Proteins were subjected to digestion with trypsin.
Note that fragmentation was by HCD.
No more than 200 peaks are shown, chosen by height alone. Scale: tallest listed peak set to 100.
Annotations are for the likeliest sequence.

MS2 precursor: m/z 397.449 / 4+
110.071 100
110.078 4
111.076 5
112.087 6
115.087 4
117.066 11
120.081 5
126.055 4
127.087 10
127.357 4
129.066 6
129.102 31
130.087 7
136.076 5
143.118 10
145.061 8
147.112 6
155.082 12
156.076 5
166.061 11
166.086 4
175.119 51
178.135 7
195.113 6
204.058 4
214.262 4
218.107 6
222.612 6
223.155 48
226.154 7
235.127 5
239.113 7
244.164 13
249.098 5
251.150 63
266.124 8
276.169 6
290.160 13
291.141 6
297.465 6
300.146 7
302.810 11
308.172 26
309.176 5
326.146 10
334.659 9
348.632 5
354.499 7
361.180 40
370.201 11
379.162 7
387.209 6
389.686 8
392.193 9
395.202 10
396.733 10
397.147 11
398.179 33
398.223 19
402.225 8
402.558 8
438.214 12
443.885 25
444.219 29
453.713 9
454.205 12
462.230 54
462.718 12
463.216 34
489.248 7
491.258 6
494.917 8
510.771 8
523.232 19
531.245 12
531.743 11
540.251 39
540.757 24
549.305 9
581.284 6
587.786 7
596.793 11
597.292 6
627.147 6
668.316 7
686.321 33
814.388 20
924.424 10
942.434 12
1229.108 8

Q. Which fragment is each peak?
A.
mz,ion
175.119,y1
361.180,y3
462.230,y4
300.146,y5++
686.321,y6
814.388,y7
942.434,y8
540.251,y9++
596.793,y10++
443.885,y11+++
145.061,b2
395.202,b4
387.209,b7++
444.219,y4-H2O
222.612,y4-H2O++
581.284,y5-H2O
291.141,y5-H2O++
668.316,y6-H2O
334.659,y6-H2O++
924.424,y8-H2O
462.718,y8-H2O++
463.216,y8-NH3++
531.245,y9-H2O++
587.786,y10-H2O++
117.066,a2
223.155,LH-CO internal
239.113,HT internal
251.150,LH internal
266.124,HQ internal
308.172,GLH internal
326.146,SHT internal
454.205,QSHT internal
110.071,Imm-H
112.087,Imm-R-NH3
111.076,Imm-H 13C
309.176,GLH internal 13C
531.743,y9-H2O++ 13C
540.757,y9++ 13C
597.292,y10++ 13C

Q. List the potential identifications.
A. SGLHIHQQSHTGER
How sure: 99%
Also possible: none in contention

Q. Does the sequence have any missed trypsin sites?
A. No missed cleavages.